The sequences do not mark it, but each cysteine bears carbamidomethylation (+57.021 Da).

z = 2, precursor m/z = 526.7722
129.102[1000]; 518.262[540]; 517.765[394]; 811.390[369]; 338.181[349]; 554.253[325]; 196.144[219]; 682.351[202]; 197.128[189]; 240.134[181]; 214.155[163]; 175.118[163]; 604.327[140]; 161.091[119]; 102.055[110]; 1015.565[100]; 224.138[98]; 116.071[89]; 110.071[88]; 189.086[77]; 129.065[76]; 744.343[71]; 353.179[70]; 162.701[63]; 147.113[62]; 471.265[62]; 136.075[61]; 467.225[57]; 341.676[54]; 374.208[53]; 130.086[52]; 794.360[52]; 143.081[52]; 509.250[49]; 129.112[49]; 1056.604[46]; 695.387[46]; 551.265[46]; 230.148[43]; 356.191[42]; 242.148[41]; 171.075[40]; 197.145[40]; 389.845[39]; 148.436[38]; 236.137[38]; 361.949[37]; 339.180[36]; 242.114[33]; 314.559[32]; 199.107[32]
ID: QIEKSEYR, 99%
Mods: none | Chemical formula: C45H73N13O16 | Mass error: +0.0 ppm | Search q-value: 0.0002 | Protein: ATP-dependent RNA helicase DDX24 (DDX24, Q9GZR7) | Organism: Homo sapiens | Stretches of unproven order: Q1-I2
Fragment matches:
102.055  Imm-E
129.112  Imm-R
136.075  Imm-Y
175.118  y1
214.155  a2
224.138  b2-H2O
242.148  b2
338.181  y2
341.676  y5²⁺
353.179  b3-H2O
467.225  y3
517.765  precursor-H2O²⁺
518.262  precursor-NH3²⁺
554.253  y4
682.351  y5
794.360  y6-NH3
811.390  y6

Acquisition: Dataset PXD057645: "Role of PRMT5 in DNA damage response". Organism: Homo sapiens. Cleaved with trypsin. The spectra come from Orbitrap Exploris 240, and fragmentation was by HCD.